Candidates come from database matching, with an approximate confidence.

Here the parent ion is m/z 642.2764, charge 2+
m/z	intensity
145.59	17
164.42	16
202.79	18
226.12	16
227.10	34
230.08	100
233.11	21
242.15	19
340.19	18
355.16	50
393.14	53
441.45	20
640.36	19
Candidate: DNYMPEISTVD
Match probability: 70%
Other contenders: none found
Fragment ions:
* 227.10 = internal PE
* 230.08 = b2
* 233.11 = y2
* 340.19 = internal PEI
* 393.14 = b3

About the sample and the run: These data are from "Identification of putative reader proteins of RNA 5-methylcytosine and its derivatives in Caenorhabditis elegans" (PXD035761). Species of origin: Caenorhabditis elegans. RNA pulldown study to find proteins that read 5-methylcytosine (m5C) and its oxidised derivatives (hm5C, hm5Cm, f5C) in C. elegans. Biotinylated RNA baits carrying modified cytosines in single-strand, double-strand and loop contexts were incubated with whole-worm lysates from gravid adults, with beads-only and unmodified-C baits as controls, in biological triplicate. Conditions of this sample: material: whole worm lysate, RNA bait pulldown; time: gravid adult; medium: NGM plates with E. coli HB101. The sample was digested using trypsin. Note that the instrument was Q Exactive. Processing: isotope clusters collapsed and converted to charge 1; other peaks left as measured.